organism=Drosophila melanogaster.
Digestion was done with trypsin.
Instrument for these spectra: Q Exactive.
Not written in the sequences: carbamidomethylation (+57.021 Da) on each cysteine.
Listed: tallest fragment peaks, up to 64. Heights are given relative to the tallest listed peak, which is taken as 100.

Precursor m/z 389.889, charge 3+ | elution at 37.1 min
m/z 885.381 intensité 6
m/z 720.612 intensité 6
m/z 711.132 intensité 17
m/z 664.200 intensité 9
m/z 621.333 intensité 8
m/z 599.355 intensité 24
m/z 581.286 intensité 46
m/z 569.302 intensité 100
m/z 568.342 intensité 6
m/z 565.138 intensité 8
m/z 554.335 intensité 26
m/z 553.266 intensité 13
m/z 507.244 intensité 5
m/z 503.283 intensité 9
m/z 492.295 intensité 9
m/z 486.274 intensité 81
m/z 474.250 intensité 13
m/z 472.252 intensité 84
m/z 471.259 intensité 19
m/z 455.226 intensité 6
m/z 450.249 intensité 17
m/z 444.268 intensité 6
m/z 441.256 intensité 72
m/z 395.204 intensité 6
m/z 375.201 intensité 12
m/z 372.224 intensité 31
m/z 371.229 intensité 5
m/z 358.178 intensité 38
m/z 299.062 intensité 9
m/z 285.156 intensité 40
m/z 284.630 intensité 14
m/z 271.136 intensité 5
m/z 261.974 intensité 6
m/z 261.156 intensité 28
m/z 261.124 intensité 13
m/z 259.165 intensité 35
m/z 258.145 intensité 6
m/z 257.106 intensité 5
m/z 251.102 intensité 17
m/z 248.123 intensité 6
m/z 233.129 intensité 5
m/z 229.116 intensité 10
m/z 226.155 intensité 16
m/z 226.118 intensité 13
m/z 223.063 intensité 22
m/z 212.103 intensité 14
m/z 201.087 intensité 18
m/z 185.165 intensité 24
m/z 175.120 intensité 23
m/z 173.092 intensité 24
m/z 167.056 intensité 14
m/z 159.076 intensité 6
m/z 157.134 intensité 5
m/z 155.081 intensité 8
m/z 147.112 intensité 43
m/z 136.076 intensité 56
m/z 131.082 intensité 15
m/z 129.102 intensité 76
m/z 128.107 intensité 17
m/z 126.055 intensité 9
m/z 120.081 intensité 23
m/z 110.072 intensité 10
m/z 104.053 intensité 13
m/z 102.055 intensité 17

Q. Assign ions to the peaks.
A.
mz,ion
129.102,y1-H2O
131.082,y2^2+
136.076,Imm-Y
147.112,y1
212.103,internal PN
226.155,b2
233.129,internal PY-CO
261.124,internal PY
261.156,y2
285.156,y5^2+
358.178,y3-NH3
375.201,y3
455.226,y4-NH3
471.259,internal PPYI
472.252,y4
486.274,b4
569.302,y5
599.355,b5

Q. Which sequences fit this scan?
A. KPPYIPPNNK
Assignment confidence: firm
Runners-up: none found

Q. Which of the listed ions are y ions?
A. y1, y2, y3, y4 and y5.

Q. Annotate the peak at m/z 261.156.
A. What appears at m/z 261.156 is y2, namely the last 2 residues (NK), charge 1+.

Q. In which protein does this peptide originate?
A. GH11706p (Dmel\CG14355, Q9VFM5), residues 536 to 545.

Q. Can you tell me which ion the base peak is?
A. m/z 569.302 represents y5, namely the last 5 residues (PPNNK), charge 1+.